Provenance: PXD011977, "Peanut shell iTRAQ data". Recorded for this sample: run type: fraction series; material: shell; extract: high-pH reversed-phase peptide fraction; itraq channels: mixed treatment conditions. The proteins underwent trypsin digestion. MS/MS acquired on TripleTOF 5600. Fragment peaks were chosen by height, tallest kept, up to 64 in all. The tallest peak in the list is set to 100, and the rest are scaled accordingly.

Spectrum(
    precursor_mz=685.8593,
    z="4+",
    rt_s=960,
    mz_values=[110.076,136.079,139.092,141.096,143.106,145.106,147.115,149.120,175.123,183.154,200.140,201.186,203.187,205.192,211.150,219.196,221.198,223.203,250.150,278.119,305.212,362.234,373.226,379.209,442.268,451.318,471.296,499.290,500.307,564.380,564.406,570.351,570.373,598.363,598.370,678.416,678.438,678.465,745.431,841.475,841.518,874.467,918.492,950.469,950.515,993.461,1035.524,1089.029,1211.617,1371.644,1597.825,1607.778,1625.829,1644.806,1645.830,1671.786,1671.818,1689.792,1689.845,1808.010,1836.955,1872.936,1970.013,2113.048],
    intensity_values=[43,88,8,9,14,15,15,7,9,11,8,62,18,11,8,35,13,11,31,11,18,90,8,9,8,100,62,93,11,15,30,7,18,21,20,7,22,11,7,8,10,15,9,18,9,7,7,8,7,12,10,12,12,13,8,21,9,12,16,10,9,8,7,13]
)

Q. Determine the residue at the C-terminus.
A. K (lysine).

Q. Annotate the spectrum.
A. 451.318 [y1 +K(itraq8)]; 564.406 [y2 +I]; 678.438 [y3 +N]; 841.518 [y4 +Y]; 362.234 [b1 +(itraq8)-G]; 499.290 [b2 +H]; 250.150 [b2²⁺]; 598.363 [b3 +V]; 745.431 [b4 +F]; 874.467 [b5 +E]; 1689.845 [b12]; 950.469 [b14²⁺ +PL]; 1089.029 [b16²⁺ +YN]; 1625.829 [b12-CH4SO]; 1671.818 [b12-H2O]; 471.296 [a2]; 570.373 [a3]; 305.212 [whole tag]

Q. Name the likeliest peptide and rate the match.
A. (itraq8)-GHVFEEM(ox)QRPGTPLYNIK(itraq8) (confident)